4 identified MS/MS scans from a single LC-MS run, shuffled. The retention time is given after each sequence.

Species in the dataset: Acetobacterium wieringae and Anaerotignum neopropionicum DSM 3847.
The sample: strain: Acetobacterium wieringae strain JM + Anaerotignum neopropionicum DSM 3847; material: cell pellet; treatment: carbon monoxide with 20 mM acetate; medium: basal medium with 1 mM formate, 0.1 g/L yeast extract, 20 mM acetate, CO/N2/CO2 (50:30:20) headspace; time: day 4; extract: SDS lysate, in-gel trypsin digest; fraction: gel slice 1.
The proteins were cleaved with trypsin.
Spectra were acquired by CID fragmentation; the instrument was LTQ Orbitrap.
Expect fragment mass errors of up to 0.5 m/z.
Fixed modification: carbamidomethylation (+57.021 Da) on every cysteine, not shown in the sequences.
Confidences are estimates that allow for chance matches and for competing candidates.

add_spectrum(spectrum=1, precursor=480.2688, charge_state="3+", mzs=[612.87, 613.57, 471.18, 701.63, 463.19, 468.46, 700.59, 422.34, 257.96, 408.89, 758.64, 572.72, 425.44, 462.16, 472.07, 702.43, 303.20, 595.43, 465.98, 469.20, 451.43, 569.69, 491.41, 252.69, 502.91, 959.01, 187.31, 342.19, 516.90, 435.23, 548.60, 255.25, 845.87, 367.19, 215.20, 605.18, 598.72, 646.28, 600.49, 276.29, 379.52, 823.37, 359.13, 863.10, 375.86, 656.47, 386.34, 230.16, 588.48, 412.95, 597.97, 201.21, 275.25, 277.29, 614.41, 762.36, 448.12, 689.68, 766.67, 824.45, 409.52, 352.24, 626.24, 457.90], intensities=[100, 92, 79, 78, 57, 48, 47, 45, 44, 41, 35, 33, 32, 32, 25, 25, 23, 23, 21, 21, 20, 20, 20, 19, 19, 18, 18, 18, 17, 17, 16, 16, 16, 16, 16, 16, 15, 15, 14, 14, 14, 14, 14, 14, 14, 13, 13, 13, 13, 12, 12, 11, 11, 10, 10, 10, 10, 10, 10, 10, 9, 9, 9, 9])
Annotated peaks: 215.20 [b2], 275.25 [y2], 352.24 [b3], 408.89 [y10^3+], 463.19 [b4-18], 612.87 [y10^2+], 823.37 [b7]
Putative peptide: TIHEINDLLDKK [firm]
Retention time: 24.6 min

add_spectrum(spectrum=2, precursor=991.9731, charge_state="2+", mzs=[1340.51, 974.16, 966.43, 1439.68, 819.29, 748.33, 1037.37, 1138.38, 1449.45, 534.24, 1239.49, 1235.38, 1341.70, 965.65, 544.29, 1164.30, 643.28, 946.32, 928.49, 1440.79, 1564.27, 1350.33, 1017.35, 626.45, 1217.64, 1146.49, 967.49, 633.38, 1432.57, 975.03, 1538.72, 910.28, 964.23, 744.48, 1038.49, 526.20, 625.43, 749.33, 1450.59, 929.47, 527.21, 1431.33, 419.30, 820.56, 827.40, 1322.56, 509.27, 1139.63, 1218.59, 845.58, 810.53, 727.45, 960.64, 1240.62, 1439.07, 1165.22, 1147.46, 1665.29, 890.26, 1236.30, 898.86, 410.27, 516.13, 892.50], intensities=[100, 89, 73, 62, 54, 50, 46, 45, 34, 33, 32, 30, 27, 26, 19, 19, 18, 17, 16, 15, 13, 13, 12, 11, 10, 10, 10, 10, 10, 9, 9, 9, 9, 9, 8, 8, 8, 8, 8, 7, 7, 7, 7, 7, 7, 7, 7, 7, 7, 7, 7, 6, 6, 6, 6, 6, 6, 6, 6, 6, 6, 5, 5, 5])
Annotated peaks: 419.30 [y4], 526.20 [b6-18], 534.24 [y5], 544.29 [b6], 633.38 [y6], 643.28 [b7], 744.48 [b8], 748.33 [y7], 749.33 [y7 iso1], 819.29 [y8], 827.40 [b9-18], 898.86 [y18^2+], 928.49 [b10-18], 929.47 [b10-18 iso1], 946.32 [b10], 966.43 [y9], 967.49 [y9 iso1], 1017.35 [b11], 1037.37 [y10], 1038.49 [y10 iso1], 1138.38 [y11], 1146.49 [b12-18], 1164.30 [b12], 1165.22 [b12 iso1], 1217.64 [b13-18], 1235.38 [b13], 1236.30 [b13 iso1], 1239.49 [y12], 1240.62 [y12 iso1], 1340.51 [y13], 1341.70 [y13 iso1], 1350.33 [b14], 1432.57 [b15-17], 1439.68 [y14], 1440.79 [y14 iso1], 1449.45 [b15], 1450.59 [b15 iso1], 1538.72 [y15]
Putative peptide: DASGNVVTTTAFADVDTNGK [firm]
Retention time: 28.8 min

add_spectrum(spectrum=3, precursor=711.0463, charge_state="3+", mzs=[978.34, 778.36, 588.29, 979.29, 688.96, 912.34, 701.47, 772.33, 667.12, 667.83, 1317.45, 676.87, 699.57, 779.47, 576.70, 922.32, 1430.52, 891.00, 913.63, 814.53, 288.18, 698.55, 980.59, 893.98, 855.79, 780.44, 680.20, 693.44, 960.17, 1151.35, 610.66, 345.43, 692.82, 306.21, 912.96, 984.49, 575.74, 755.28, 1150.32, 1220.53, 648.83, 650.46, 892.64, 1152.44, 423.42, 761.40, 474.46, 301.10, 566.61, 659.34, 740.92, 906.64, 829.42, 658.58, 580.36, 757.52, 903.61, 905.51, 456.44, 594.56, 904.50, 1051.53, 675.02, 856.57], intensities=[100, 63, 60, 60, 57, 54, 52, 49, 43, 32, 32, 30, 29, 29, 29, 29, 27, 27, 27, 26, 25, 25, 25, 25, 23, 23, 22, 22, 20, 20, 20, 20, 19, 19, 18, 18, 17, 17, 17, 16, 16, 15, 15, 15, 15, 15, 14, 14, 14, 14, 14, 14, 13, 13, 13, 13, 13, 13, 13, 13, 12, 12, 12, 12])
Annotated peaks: 288.18 [y2], 345.43 [y3], 474.46 [y4], 588.29 [y5], 650.46 [b12-18^2+], 659.34 [b12^2+], 688.96 [y13^2+], 701.47 [y6], 755.28 [b6], 772.33 [b14^2+], 814.53 [y7], 829.42 [b15^2+ or y15-18^2+], 893.98 [b16^2+ or y16-18^2+], 913.63 [b8 or b17-18^2+], 922.32 [b17^2+], 960.17 [y17^2+], 984.49 [b9], 1317.45 [b12], 1430.52 [b13]
Putative peptide: VLNEWLTGAGFEIINEGIR [firm]
Retention time: 52.6 min

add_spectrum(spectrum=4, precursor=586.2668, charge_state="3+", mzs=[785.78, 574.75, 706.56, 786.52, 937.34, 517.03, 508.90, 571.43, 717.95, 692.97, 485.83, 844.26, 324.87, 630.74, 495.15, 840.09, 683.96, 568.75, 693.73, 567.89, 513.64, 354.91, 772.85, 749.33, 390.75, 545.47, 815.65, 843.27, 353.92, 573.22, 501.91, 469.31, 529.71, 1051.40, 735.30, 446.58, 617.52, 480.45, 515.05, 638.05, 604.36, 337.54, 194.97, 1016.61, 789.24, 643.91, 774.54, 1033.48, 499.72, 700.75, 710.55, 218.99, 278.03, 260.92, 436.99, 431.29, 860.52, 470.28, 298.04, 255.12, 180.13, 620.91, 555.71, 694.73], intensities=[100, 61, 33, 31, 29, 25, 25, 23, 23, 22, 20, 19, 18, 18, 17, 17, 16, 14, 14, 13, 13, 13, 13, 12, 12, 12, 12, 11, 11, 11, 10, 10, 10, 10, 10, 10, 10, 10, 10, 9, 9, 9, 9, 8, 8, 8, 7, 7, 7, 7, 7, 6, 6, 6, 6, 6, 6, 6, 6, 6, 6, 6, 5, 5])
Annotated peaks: 353.92 [y6^2+], 469.31 [b8^2+], 480.45 [y4], 574.75 [b10^2+], 692.97 [y11^2+], 706.56 [y6], 774.54 [b7], 785.78 [y13^2+], 843.27 [y14^2+], 937.34 [b8], 1033.48 [b9-18], 1051.40 [b9]
Putative peptide: ADGEYHTYNPEAVYK [firm]
Retention time: 19.8 min